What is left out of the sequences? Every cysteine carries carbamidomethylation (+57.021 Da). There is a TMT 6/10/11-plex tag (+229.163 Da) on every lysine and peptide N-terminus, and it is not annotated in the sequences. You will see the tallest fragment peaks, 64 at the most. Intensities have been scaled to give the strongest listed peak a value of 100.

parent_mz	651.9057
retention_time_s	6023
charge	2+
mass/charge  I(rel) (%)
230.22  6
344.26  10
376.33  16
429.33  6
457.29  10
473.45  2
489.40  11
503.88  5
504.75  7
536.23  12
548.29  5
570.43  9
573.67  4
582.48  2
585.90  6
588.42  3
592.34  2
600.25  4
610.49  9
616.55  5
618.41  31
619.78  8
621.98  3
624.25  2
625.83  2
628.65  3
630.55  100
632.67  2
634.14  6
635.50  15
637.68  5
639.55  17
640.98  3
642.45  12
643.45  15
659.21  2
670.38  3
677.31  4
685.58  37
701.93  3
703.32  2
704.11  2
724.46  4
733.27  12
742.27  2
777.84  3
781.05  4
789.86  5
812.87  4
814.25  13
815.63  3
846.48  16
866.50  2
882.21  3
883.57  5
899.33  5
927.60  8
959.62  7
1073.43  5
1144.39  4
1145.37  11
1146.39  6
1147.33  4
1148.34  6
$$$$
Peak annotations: {"376.33": "y1", "489.40": "y2", "618.41": "y3", "733.27": "y4", "846.48": "y5", "959.62": "y6", "344.26": "b1", "457.29": "b2", "570.43": "b3", "685.58": "b4", "927.60": "b6", "429.33": "a2"}
Best hit: NILDELK
Conf.: about even, 50%
Runners-up: NILDEIK [about even, 50%]
These differ only by I and L, which have the same mass.

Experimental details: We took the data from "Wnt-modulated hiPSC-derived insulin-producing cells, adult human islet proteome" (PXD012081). The sample under study is from Homo sapiens. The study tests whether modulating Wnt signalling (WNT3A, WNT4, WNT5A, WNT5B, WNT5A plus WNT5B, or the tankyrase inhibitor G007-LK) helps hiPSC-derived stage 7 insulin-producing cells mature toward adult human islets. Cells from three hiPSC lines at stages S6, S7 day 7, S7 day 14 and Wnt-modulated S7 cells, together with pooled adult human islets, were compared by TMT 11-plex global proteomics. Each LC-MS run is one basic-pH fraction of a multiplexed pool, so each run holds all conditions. Conditions of this sample: run type: fraction series; material: hiPSC-derived pancreatic endocrine cells and adult pancreatic islets (mixed in TMT pool); extract: basic pH reversed-phase peptide fraction. The protease used was trypsin. MS2 spectra: CID, acquired on Orbitrap Fusion. Fragment m/z values are accurate only to about 0.5.